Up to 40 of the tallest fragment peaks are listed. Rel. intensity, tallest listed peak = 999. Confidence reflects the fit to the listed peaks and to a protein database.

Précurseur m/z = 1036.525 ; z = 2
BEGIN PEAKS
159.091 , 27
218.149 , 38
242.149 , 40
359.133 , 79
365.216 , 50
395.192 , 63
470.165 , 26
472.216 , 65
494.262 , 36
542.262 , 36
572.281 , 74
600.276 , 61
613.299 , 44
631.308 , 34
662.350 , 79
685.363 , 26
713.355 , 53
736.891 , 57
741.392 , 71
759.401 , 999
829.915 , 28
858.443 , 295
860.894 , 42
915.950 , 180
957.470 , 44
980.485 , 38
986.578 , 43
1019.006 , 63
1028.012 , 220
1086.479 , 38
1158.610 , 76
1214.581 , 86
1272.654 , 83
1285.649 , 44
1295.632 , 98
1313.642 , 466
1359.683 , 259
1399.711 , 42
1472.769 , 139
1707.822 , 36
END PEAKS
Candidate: LQDGWLSNGDKVPPAEFAK
How sure: almost certain, 99%
Mods: none
Formula: C94H142N24O29
Monoisotopic mass: 2071.0375 Da
Cleavages seen: 13 of 18
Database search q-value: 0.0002
Protein: Peptidyl-prolyl cis-trans isomerase (At1g26550, A0A178WE75)
Protein's organism: Arabidopsis thaliana
Precursor neutral mass: 2071.035 Da
Order not shown by the fragments: L1-Q2, G4-W5, G9-D10, P14-A15, A18-K19
Labelled peaks: y2 (218.149) | y3 (365.216) | y4 (494.262) | y6 (662.350) | y7 (759.401) | y11 (1158.610) | y12 (1272.654) | y13 (1359.683) | y14 (1472.769) | y14²⁺ (736.891) | y16²⁺ (858.443) | y17²⁺ (915.950) | b2 (242.149) | b5 (600.276) | b6 (713.355) | b10 (1086.479) | b11 (1214.581) | b12 (1313.642) | b16 (1707.822) | y7-H2O (741.392) | b12-H2O (1295.632) | a5 (572.281) | a6 (685.363) | a12 (1285.649) | prec-NH3²⁺ (1028.012) | int(DGW) (359.133) | int(PPAE) (395.192) | int(DGWL) (472.216) | int(PPAEF) (542.262) | int(PPAEFA) (613.299) | imm. W (159.091)

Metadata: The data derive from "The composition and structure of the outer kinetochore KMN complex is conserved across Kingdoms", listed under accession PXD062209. This one is from Arabidopsis thaliana. Recorded for this sample: material: cell suspension culture; extract: GSrhino affinity purification, on-bead digest. The digesting enzyme was trypsin. Spectrometer: Q Exactive.